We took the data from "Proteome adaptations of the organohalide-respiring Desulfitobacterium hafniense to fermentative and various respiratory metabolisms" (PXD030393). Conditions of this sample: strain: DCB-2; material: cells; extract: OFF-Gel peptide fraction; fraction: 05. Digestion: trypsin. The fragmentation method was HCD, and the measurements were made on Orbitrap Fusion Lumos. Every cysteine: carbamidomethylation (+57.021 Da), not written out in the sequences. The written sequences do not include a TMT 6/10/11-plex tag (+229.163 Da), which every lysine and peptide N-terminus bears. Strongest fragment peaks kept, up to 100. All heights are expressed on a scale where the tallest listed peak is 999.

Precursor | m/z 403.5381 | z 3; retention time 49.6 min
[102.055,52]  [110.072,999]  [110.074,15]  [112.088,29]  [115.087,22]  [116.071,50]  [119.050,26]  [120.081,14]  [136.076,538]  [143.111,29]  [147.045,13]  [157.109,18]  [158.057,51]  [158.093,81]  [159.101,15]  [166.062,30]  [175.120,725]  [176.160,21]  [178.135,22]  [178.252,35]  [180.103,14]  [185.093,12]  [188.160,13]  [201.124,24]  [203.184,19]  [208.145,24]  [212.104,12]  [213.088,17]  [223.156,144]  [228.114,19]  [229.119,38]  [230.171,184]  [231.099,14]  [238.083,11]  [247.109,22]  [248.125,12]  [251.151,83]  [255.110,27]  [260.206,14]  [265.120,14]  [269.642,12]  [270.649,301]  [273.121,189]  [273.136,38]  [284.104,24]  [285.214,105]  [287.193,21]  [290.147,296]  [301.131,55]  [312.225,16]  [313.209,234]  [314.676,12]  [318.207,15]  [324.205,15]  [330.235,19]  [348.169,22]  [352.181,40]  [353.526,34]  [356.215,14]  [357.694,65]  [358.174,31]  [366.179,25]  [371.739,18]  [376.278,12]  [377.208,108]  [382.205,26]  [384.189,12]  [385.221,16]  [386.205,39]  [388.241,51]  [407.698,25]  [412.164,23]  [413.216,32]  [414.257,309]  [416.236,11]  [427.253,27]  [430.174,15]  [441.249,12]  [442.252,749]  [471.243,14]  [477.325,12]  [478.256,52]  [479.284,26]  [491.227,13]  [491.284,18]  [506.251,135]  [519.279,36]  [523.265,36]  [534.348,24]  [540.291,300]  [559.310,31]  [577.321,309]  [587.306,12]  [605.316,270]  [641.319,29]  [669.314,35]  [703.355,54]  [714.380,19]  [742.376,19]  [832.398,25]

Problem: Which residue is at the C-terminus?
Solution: That is arginine (R).

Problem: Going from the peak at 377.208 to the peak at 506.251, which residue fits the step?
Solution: Measured gap 129.043 versus residue mass 129.043: a match to glutamate (E).

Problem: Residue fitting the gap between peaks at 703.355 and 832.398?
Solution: For a gap of 129.043, the match is glutamate (E), with residue mass 129.043.

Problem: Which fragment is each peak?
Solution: y1 +R = 175.12; y2 +D = 290.15; y4 +HI = 540.29; y4(2+) = 270.65; y5 +Y = 703.36; y5(2+) = 352.18; y6 +E = 832.40; b1 +M[Oxidation] = 377.21; b2 +E = 506.25; b3 +Y = 669.31; y1-H2O = 157.11; y1-NH3 = 158.09; y2-NH3 = 273.12; y3-H2O = 385.22; y3-NH3 = 386.21; y4-NH3 = 523.27; y6-H2O(2+) = 407.70; b2-CH4SO = 442.25; b3-CH4SO = 605.32; b4-CH4SO = 742.38; a2 = 478.26; a3 = 641.32; parent-CH4SO(3+) = 382.21; int ID-CO = 201.12; int HI-CO = 223.16; int ID = 229.12; int HI = 251.15; int YH-CO = 273.14; int YH = 301.13; int HID = 366.18; int EYH-H2O = 412.16; int EYH = 430.17; immonium E = 102.06; immonium H = 110.07; immonium R-NH3 = 112.09; immonium Y = 136.08; intact tag = 230.17

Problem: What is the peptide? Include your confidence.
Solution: M[Oxidation]EYHIDR
How sure: 0.98